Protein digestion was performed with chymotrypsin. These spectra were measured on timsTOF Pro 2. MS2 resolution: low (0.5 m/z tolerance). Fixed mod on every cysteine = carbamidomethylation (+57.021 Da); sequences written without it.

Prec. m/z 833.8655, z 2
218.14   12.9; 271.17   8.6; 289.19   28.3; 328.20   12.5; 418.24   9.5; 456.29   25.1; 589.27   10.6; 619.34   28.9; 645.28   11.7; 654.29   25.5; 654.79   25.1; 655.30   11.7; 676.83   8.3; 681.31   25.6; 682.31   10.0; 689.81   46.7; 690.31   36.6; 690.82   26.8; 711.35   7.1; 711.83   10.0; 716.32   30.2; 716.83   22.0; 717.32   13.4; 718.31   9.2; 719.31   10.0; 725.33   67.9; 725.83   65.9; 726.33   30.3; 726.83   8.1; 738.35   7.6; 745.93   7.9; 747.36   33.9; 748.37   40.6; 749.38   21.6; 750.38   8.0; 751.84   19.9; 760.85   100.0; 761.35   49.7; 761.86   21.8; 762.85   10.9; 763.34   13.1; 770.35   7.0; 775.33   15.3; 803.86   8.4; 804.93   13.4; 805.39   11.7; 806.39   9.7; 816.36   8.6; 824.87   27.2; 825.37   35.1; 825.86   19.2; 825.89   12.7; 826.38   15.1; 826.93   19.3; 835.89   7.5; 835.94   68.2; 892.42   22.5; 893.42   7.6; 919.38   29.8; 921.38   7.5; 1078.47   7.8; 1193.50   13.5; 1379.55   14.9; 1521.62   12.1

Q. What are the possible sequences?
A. {"AAQGKYEGSGEDGGAAAQ": 0.99}

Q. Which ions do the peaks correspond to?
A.
m/z 760.85: b17²⁺
m/z 725.33: b16²⁺
m/z 689.81: b15²⁺ or y15-H2O²⁺
m/z 748.37: b7
m/z 919.38: y11
m/z 619.34: b6
m/z 289.19: y3
m/z 824.87: parent-H2O²⁺
m/z 654.29: b14²⁺
m/z 456.29: b5
m/z 892.42: b9
m/z 749.38: b7 13C
m/z 775.33: y9
m/z 1379.55: y15-NH3
m/z 1193.50: b12
m/z 218.14: y2
m/z 328.20: b4
m/z 805.39: b8
m/z 589.27: y7
m/z 718.31: y8
m/z 271.17: b3
m/z 1078.47: b11
m/z 893.42: b9 13C
m/z 921.38: a10

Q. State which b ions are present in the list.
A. b3, b4, b5, b6, b7, b8, b9, b11, b12, b14, b16 and b17.

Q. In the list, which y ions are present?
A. y2, y3, y7, y8, y9 and y11.

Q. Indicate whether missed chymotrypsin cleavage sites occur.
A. 1 (after Y6).